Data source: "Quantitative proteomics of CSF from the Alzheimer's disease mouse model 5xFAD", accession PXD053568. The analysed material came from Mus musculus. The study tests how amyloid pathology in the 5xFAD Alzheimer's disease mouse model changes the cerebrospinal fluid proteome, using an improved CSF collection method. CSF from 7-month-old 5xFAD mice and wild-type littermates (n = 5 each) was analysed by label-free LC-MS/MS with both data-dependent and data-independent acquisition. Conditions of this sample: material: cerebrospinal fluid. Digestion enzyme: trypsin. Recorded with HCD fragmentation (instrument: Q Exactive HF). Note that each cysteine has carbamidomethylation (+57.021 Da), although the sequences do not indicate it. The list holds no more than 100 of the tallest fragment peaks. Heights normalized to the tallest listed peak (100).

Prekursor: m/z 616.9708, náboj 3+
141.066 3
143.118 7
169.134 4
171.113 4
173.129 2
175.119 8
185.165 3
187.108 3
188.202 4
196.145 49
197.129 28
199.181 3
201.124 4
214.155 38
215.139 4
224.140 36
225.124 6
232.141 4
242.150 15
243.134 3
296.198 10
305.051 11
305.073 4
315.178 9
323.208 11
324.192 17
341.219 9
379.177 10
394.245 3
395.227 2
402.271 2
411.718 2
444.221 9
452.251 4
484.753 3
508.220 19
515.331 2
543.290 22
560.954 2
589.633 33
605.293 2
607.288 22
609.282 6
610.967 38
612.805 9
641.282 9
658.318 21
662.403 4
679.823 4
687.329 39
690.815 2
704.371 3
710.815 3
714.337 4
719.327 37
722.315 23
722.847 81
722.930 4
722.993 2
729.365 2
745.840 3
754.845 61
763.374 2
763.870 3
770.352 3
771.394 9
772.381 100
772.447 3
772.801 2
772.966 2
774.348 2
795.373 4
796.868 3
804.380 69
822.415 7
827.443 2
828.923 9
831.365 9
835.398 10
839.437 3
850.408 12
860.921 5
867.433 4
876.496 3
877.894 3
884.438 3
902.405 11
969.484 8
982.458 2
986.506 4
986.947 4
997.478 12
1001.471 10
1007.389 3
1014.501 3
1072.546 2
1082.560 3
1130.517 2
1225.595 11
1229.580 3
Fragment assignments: none made
Top candidate: none found